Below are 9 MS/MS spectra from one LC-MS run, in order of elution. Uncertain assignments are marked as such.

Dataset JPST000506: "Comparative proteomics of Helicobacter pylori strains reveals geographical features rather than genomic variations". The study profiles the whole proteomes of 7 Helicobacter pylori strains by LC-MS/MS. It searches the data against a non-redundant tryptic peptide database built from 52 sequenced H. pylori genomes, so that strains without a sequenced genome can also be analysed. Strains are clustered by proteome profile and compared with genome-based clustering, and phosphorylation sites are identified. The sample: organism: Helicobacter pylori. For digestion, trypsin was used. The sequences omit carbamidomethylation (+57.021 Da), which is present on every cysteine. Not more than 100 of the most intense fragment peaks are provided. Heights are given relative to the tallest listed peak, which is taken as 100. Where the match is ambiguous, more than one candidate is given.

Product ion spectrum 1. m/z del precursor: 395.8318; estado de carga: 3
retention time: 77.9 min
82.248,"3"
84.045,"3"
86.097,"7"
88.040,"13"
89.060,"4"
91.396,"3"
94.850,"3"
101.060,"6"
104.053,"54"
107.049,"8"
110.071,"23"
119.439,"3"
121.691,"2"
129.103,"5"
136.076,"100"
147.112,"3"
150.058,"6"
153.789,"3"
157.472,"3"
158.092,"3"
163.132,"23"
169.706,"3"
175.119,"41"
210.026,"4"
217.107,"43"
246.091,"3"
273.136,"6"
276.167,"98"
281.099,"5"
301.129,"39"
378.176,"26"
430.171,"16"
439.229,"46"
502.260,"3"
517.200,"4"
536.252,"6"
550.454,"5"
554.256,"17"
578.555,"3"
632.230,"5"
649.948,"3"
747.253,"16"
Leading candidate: YHESDDYTR [very strong]
Annotation:
84.045,immonium E-H2O
88.040,immonium D
110.071,immonium H
136.076,immonium Y
158.092,y1-NH3
175.119,y1
273.136,a2
276.167,y2
301.129,b2
430.171,b3
439.229,y3
517.200,b4
554.256,y4
632.230,b5
747.253,b6

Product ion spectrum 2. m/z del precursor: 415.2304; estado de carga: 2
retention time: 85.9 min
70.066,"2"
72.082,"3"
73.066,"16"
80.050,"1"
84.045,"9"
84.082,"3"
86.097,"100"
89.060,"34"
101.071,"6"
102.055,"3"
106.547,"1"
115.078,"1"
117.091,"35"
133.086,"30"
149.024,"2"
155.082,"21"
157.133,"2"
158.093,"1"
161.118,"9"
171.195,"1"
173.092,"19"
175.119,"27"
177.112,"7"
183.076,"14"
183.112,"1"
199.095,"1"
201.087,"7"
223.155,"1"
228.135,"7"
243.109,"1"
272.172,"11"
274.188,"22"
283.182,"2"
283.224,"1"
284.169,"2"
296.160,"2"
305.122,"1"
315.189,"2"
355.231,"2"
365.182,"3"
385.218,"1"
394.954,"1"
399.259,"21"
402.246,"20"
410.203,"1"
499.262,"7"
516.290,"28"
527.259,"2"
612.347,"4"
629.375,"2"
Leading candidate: EALNQVR [very strong]
Annotation:
72.082,immonium V
84.045,immonium E-H2O
86.097,immonium L/I
101.071,immonium Q
102.055,a1
158.093,y1-NH3
173.092,a2
175.119,y1
183.076,b2-H2O
201.087,b2
228.135,int(LN)
243.109,int(NQ)
274.188,y2
296.160,b3-H2O
315.189,y5(2+)
385.218,y3-NH3
402.246,y3
410.203,b4-H2O
499.262,y4-NH3
516.290,y4
612.347,y5-NH3
629.375,y5

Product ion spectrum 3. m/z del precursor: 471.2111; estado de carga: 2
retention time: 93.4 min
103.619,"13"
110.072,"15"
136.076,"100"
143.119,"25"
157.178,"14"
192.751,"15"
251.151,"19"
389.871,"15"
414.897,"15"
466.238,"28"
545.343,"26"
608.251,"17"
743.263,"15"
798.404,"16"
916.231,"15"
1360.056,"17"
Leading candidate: GLYGDM[Oxidation]NR [weak]
Annotation:
136.076,immonium Y
143.119,a2
608.251,y5

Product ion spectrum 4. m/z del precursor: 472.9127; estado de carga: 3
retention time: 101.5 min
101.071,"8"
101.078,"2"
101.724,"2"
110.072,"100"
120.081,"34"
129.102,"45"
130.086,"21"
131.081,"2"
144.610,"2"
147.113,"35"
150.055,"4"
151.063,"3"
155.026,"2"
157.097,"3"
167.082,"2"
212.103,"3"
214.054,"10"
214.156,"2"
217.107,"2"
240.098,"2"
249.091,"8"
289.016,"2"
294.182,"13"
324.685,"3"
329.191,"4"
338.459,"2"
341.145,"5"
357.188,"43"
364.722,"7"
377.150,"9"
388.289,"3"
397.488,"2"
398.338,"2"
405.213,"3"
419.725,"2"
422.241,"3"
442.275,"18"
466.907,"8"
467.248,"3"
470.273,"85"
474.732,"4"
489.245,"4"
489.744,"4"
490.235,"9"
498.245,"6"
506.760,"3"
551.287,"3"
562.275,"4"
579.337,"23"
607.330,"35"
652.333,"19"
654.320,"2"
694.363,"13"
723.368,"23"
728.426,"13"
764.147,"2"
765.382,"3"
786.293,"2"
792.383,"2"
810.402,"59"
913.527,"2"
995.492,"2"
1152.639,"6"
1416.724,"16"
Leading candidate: RAEIHSATEQFK [very strong]
Annotation:
101.071,immonium Q
110.072,immonium H
120.081,immonium F
129.102,y1-H2O
130.086,y1-NH3
147.113,y1
294.182,y2
329.191,a3
357.188,b3
405.213,y3-NH3
422.241,y3
442.275,a4
466.907,precursor-H2O(3+)
470.273,b4
489.245,b9-H2O(2+)
489.744,b9-H2O(2+) isotope
498.245,b9(2+)
551.287,y4
562.275,b10(2+)
579.337,a5
607.330,b5
652.333,y5
694.363,b6
723.368,y6
792.383,y7-H2O
810.402,y7
995.492,b9
1416.724,precursor
Looks chimeric with: TM[Oxidation]QLSNPNEIKK, charge 3, m/z 473.58; its peaks: b2 249.091, b3 377.150, y3 388.289, b4 490.235, y6 728.426

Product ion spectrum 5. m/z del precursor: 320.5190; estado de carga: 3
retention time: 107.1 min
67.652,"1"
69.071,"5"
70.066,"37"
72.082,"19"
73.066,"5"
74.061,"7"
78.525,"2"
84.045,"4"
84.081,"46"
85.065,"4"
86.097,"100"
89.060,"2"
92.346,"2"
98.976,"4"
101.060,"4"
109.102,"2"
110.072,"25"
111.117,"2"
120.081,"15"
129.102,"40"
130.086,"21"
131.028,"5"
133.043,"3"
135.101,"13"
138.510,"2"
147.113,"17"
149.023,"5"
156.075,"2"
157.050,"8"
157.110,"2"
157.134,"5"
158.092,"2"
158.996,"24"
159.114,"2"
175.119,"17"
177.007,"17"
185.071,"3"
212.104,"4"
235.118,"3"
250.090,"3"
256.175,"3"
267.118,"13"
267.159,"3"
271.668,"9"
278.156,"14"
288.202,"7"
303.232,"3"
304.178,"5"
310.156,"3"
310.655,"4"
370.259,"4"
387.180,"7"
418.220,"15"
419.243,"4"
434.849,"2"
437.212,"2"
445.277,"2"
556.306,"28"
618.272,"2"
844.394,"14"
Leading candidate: RFNPNAIK [strong]
Annotation:
70.066,immonium P
74.061,y1(2+)
84.081,immonium K-NH3
86.097,immonium L/I
120.081,immonium F
129.102,y1-H2O
130.086,y1-NH3
147.113,y1
271.668,y5(2+)
304.178,b2
418.220,b3
445.277,y4

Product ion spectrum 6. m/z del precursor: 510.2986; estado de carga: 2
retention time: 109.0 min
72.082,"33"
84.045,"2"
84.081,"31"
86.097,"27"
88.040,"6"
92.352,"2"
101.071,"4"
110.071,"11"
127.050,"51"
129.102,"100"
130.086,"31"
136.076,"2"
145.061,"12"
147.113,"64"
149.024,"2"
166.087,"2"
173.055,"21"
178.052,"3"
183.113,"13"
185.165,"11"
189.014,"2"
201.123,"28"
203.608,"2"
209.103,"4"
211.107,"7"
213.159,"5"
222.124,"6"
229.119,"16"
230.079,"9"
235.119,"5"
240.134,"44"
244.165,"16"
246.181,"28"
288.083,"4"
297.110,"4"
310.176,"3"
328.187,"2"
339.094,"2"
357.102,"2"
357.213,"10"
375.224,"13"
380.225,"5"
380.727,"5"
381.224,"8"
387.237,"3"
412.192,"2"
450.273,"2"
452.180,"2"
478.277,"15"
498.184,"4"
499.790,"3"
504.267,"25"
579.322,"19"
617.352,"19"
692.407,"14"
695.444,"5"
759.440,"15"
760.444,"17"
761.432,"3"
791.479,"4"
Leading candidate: EVVLTPHPK [very strong]
Annotation:
72.082,immonium V
84.045,immonium E-H2O
84.081,immonium K-NH3
86.097,immonium L/I
110.071,immonium H
129.102,y1-H2O
130.086,y1-NH3
147.113,y1
201.123,a2
211.107,b2-H2O
229.119,b2
244.165,y2
310.176,b3-H2O
328.187,b3
381.224,y3
387.237,y7-H2O(2+)
478.277,y4
579.322,y5
692.407,y6
791.479,y7
Looks chimeric with: GDDNLEEVK, charge 2, m/z 509.74; its peaks: b2 173.055, y2 246.181, b3 288.083, y3 375.224, y4 504.267, y5 617.352

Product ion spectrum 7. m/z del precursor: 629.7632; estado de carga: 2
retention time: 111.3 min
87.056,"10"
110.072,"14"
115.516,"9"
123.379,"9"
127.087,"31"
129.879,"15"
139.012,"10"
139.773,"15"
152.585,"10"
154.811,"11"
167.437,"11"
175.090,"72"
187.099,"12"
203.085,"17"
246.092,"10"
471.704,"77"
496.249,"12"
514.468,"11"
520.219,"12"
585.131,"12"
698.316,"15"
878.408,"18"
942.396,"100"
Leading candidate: AMNPM[Oxidation]SDGYTR [strong]
Annotation:
87.056,immonium N
175.090,a2
203.085,b2
246.092,int(MN)
471.704,y8(2+)
496.249,y4
520.219,y9-NH3(2+)
698.316,y6
942.396,y8

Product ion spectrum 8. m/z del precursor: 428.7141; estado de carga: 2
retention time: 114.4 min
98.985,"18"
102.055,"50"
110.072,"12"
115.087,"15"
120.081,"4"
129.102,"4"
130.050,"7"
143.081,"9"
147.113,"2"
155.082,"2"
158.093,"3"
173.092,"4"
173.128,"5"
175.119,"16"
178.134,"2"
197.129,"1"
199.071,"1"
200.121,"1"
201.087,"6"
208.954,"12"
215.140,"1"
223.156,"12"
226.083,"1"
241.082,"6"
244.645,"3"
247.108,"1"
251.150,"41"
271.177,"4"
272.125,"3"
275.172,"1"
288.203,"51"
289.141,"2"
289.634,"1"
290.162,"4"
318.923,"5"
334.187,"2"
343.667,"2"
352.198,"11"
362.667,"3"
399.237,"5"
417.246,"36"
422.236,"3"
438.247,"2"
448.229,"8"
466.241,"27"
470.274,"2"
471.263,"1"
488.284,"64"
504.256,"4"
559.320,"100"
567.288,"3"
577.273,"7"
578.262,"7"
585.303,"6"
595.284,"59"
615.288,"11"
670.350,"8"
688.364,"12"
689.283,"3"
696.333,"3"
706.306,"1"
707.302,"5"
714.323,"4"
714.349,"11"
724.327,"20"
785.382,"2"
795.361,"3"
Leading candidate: AAEYFQK [strong]
Annotation:
102.055,immonium E
115.087,a2
120.081,immonium F
129.102,y1-H2O
143.081,b2
147.113,y1
272.125,b3
275.172,y2
422.236,y3
585.303,y4
696.333,y5-H2O
714.349,y5
785.382,y6
Looks chimeric with: HLTNEEAAEIR, charge 3, m/z 428.22; its peaks: y1 175.119, b2 251.150, y2 288.203, b3 352.198, y3 417.246, b4 466.241, y4 488.284, y5 559.320, b5 595.284, y6 688.364, b6 724.327, b7 795.361

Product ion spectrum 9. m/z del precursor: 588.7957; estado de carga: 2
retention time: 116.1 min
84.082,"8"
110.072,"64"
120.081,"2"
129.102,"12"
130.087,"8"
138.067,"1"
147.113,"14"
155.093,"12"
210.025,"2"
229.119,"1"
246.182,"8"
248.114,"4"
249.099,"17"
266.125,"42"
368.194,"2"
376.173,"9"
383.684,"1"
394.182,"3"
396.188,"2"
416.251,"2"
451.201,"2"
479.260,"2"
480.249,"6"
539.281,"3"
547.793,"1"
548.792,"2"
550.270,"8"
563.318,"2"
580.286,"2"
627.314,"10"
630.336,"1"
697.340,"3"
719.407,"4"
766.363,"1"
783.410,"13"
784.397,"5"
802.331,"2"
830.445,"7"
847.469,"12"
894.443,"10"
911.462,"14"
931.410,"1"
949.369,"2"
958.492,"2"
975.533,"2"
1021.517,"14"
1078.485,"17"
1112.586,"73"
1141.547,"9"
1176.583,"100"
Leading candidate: HQQGVFSM[Oxidation]VK [very strong]
Annotation:
84.082,immonium K-NH3
110.072,immonium H
120.081,immonium F
129.102,y1-H2O
130.087,y1-NH3
147.113,y1
246.182,y2
248.114,b2-H2O
249.099,b2-NH3
266.125,b2
376.173,b3-H2O
383.684,b7-H2O(2+)
394.182,b3
416.251,y4-CH4SO
451.201,b4
480.249,y4
550.270,b5
563.318,y5-CH4SO
580.286,precursor-NH3(2+)
627.314,y5
697.340,b6
719.407,y7-CH4SO
766.363,b7-H2O
783.410,y7
847.469,y8-CH4SO
894.443,y8-NH3
911.462,y8
931.410,b8
1021.517,y9-H2O
1176.583,precursor